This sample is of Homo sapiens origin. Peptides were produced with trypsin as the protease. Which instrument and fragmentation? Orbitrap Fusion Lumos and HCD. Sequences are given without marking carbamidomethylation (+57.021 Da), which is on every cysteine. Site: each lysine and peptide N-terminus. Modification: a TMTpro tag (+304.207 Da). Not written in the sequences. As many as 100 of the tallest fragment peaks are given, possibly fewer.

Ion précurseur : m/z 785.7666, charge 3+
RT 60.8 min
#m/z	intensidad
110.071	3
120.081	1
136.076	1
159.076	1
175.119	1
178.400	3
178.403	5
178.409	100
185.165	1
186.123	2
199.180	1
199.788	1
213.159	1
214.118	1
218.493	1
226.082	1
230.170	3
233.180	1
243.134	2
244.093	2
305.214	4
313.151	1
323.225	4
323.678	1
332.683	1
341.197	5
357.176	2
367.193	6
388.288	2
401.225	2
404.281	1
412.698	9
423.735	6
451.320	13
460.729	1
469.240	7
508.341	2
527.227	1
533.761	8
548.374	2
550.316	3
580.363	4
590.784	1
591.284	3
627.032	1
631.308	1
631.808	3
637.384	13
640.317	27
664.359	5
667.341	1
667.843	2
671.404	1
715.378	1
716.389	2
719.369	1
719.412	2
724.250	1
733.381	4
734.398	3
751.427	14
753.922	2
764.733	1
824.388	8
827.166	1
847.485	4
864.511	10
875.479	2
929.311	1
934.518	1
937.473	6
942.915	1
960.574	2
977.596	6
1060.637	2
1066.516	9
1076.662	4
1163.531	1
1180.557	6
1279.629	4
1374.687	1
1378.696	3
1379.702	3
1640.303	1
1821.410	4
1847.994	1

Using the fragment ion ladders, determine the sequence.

Given a precursor m/z of 785.7666 and a charge of 3+, the neutral mass equals 2354.278 Da.

y series, reading in from the C-terminus, initial value water plus a proton (19.018):
y1 451.320: +432.302 = K(+304.21)
y2 580.363: +129.043 = E
y3 637.384: +57.021 = G
y4 751.427: +114.043 = N
y5 864.511: +113.084 = L/I
y6 977.596: +113.085 = L/I
y7 1076.662: +99.066 = V
End of the y ladder to MH+: 1278.62 = an open gap

Reading from the N-terminal end, the b series starts at a proton (1.007):
b? 550.316: +549.309 = a gap (could be M + N, after taking off the terminal +304.21, in either order)
b? 664.359: +114.043 = N
b? 824.388: +160.029 = C(+57.02)
b? 937.473: +113.085 = L/I
b? 1066.516: +129.043 = E
b? 1180.557: +114.041 = N
b? 1279.629: +99.072 = V
b? 1378.696: +99.067 = V

Result: {549.309}NCLENVVLLNGEK, incomplete where a mass is shown. L stands for leucine or isoleucine, which have the same mass.

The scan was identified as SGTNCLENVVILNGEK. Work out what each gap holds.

549.309 = (+304.21)-SGT (calculated 549.308)
Calculated mass 2354.276 Da; observed 2354.278 Da.

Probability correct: 0.99
Fragment annotation: 451.320 is y1, 580.363 is y2, 637.384 is y3, 751.427 is y4, 864.511 is y5, 977.596 is y6, 1076.662 is y7, 550.316 is b3, 664.359 is b4, 824.388 is b5, 937.473 is b6, 1066.516 is b7, 1180.557 is b8, 1279.629 is b9, 1378.696 is b10, 734.398 is y4-NH3, 847.485 is y5-NH3, 960.574 is y6-NH3, 1163.531 is b8-NH3, 357.176 is int LEN, 305.214 is intact tag, 1379.702 is b10 isotope